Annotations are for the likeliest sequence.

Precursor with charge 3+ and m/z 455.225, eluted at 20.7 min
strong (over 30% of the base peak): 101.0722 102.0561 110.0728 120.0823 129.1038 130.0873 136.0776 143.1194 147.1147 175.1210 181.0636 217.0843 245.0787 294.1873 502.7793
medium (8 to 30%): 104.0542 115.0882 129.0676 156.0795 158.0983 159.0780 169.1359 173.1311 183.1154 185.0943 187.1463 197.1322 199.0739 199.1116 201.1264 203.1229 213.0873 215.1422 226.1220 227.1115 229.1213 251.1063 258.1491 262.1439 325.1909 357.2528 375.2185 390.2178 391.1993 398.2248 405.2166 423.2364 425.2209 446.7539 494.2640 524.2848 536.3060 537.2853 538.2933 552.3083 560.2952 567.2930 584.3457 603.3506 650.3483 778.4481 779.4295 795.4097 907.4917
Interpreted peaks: y1 at 147.11, y2 at 294.19, y4 at 536.31, y6 at 778.45, y7 at 907.49, y8^2 at 502.78, y9^2 at 560.30, b2 at 245.08, y1-H2O at 129.10, y1-NH3 at 130.09, y3-H2O at 405.22, y8-NH3^2 at 494.26, a2 at 217.08, imm. E at 102.06, imm. F at 120.08
Best match: DEDPENKIEFK [99%]
Explained intensity: 40%
Bond coverage: 7 of 10
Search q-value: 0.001

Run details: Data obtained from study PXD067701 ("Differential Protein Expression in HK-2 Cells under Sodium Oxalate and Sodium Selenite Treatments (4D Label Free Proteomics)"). The biological source of the sample is Homo sapiens. Sample details: strain: HK-2; material: cells; treatment: sodium oxalate. Proteins were cut into peptides with trypsin. Measured on Q Exactive (HCD).